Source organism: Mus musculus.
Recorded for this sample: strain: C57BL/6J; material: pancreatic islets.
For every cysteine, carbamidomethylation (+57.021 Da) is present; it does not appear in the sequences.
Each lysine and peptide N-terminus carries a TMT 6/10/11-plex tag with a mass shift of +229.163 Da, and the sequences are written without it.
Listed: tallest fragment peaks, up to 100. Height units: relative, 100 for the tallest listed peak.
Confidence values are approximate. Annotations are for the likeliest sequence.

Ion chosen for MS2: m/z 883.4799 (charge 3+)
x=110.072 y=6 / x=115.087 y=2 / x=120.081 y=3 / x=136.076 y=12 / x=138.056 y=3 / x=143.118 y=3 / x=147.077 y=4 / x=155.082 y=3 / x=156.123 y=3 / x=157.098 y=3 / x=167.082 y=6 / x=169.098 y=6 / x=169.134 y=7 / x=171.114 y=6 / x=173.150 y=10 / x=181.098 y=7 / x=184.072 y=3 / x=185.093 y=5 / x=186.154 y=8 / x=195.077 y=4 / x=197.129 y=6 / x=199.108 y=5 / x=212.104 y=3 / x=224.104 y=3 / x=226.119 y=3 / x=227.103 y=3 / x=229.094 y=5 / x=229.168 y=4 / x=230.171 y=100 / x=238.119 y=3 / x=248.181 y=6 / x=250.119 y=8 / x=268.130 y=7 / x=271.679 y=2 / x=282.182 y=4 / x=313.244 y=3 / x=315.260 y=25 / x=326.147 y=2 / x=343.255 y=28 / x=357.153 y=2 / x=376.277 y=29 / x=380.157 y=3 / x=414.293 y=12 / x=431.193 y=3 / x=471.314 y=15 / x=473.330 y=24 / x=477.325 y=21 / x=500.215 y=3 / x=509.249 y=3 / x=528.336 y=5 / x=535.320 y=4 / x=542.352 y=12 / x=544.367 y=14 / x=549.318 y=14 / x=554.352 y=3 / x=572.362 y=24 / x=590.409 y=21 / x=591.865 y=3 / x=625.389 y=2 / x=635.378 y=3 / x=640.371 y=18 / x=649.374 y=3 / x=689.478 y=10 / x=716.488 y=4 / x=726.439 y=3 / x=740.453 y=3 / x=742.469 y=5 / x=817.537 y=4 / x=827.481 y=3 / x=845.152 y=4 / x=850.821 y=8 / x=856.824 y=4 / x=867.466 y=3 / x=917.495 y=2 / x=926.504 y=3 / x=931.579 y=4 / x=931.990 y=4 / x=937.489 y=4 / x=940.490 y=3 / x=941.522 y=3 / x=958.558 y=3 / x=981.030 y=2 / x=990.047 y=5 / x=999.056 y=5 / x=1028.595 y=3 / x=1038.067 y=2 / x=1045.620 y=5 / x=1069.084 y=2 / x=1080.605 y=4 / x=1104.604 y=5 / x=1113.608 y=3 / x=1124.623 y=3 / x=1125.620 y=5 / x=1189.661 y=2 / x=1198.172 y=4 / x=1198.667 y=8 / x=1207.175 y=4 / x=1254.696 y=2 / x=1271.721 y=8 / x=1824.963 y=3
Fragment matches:
| m/z | ion |
|---|---|
| 376.277 | y1 +K |
| 477.325 | y2 +T |
| 590.409 | y3 +L |
| 689.478 | y4 +V |
| 817.537 | y5 +Q |
| 931.579 | y6 +N |
| 1045.620 | y7 +N |
| 1271.721 | y9 +PE |
| 343.255 | b1 +I |
| 414.293 | b2 +A |
| 471.314 | b3 +G |
| 572.362 | b4 +T |
| 726.439 | b6 +PG |
| 827.481 | b7 +T |
| 941.522 | b9 +GG |
| 549.318 | b10^2 +R |
| 1028.595 | y7-NH3 |
| 1254.696 | y9-NH3 |
| 990.047 | y17-H3PO4^2 |
| 1069.084 | y19-H3PO4^2 |
| 1104.604 | y20-H3PO4^2 |
| 554.352 | b4-H2O |
| 1080.605 | b10-NH3 |
| 640.371 | b12-H3PO4^2 |
| 867.466 | b16-H3PO4^2 |
| 981.030 | b18-H3PO4^2 |
| 315.260 | a1 |
| 544.367 | a4 |
| 850.821 | precursor-H3PO4^3 |
| 357.153 | int NNQ |
| 230.171 | cleaved tag |
Interpretation: IAGTPGTGGRLS(ph)PENNQVLTK
Confidence: 99%
Explained intensity: 56%
Protein: Transcription initiation factor TFIID subunit 12 (Taf12, Q8VE65)
Organism: Mus musculus